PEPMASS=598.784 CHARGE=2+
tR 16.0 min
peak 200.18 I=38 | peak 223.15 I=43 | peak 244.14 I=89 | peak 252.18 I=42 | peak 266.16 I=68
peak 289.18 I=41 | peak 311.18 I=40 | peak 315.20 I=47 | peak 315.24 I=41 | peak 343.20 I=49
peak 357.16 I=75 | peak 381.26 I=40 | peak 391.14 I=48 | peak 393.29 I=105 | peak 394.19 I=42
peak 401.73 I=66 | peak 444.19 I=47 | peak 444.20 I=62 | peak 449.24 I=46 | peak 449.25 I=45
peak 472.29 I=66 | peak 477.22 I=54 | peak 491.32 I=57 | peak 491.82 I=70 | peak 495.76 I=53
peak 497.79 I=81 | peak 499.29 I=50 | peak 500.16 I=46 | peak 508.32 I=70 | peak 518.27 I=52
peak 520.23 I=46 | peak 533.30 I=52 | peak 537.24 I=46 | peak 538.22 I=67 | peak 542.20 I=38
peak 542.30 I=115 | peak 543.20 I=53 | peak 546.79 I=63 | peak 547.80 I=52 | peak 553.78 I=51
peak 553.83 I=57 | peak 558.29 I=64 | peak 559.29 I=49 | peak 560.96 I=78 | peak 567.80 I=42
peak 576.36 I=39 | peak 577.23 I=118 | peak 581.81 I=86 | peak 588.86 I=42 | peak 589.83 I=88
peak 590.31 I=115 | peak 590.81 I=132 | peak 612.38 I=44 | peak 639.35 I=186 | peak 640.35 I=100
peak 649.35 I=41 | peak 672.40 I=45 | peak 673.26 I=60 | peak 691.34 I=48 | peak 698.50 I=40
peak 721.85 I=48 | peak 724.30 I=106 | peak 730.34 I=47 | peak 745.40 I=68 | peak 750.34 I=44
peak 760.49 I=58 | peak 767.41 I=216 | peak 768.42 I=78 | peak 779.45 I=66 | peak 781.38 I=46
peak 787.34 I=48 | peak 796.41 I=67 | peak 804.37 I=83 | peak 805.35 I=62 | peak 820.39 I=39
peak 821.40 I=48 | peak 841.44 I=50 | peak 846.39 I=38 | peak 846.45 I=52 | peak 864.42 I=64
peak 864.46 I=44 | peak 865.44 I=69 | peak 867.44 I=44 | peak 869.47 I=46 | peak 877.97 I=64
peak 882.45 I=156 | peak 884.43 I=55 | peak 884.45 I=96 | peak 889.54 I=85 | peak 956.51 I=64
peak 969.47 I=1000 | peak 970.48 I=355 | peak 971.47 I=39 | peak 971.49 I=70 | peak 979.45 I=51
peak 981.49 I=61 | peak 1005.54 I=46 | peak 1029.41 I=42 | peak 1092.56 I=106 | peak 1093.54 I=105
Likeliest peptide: NLSDQMDFVK
How sure: 99%
Molecular formula: C51H81N13O18S; Protein: Sterol 24-C-methyltransferase ERG6 (ERG6, P25087); Taxon: Saccharomyces cerevisiae; Neutral mass: 1195.553 Da
Fragment annotation: 200.18 is a2 | 315.20 is b3 | 393.29 is y3 | 491.32 is y4-NH3 | 508.32 is y4 | 558.29 is b5 | 589.83 is parent-H2O++ | 639.35 is y5 | 640.35 is y5 isotope | 672.40 is b6-NH3 | 750.34 is y6-NH3 | 767.41 is y6 | 768.42 is y6 isotope | 787.34 is b7-NH3 | 804.37 is b7 | 864.42 is y7-H2O | 865.44 is y7-NH3 | 882.45 is y7 | 969.47 is y8 | 970.48 is y8 isotope

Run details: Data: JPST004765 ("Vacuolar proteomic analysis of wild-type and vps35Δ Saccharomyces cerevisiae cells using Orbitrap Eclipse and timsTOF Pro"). The sample originates from Saccharomyces cerevisiae. The sample: strain: BY4741; material: isolated vacuoles; genotype: wild type; time: stationary phase. Enzyme: trypsin. Fragment m/z values are accurate only to about 0.5.